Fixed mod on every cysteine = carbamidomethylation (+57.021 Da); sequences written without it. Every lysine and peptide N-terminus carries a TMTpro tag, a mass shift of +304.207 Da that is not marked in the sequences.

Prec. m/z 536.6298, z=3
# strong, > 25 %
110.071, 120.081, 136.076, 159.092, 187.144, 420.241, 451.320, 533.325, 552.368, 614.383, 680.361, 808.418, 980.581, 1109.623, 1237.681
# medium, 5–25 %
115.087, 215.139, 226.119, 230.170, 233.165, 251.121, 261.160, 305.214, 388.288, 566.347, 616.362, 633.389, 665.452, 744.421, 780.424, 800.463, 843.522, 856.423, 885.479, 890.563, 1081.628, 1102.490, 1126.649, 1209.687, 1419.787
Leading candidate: DLM[+15.9949]QWYK 0.99
Modified residues: oxidation on M3
Calculated monoisotopic mass: 1606.8674 Da
Error: +0.1 ppm
Intensity explained: 48%
Bonds covered: 6 of 6
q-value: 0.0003
Observed mass: 1606.868 Da
Order taken from the database: none
Peak annotations:
451.320: y1
614.383: y2
800.463: y3
420.241: b1
533.325: b2
680.361: b3
808.418: b4
616.362: b3-CH4SO
744.421: b4-CH4SO
780.424: a4
136.076: imm Y
159.092: imm W
305.214: whole tag

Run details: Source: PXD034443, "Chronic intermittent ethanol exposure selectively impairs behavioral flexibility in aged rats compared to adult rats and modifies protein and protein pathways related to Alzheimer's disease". The sample is from Rattus norvegicus. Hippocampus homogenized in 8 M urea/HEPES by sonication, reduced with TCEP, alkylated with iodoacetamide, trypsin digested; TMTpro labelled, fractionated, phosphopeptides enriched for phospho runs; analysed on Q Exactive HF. Conditions of this sample: material: hippocampus; time: aged (70 weeks old at start); tmt mix: ethanol gavage and water gavage rats; fraction: 8. Proteins were subjected to digestion with trypsin. Instrument of acquisition: Q Exactive HF.